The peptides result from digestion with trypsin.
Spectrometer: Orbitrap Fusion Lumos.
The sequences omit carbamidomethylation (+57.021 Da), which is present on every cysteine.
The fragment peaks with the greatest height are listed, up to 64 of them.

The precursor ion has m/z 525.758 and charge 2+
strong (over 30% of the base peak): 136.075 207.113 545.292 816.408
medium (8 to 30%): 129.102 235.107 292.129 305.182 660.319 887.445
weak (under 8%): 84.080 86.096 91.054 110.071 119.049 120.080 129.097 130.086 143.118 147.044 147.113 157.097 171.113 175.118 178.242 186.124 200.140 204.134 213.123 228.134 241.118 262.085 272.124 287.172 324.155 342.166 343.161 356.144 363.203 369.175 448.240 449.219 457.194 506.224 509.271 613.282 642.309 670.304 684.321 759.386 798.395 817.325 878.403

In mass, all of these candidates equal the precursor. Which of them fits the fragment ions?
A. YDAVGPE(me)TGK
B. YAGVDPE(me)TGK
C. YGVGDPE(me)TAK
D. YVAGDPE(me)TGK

Option B. Matching the b and y ions to the spectrum gives 7 for A, 12 for B, 2 for C and 8 for D.

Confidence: 90%
Fragment annotation:
y1 +K	147.113
y2 +G	204.134
y3 +T	305.182
y4 +E(me)	448.240
y5 +P	545.292
y6 +D	660.319
y7 +V	759.386
y8 +G	816.408
y9 +A	887.445
b2 +YA	235.107
b3 +G	292.129
b5 +VD	506.224
y1-H2O	129.102
y1-NH3	130.086
y2-H2O	186.124
y3-H2O	287.172
y6-H2O	642.309
y8-H2O	798.395
a2	207.113
int GV	157.097
int PE(me)-CO	213.123
int AGV	228.134
int PE(me)	241.118
int GVD	272.124
int PE(me)T-H2O	324.155
int PE(me)T	342.166
int AGVD	343.161
int DPE(me)	356.144
int GVDP	369.175
int DPE(me)T	457.194
immonium K-NH3	84.080
immonium Y	136.075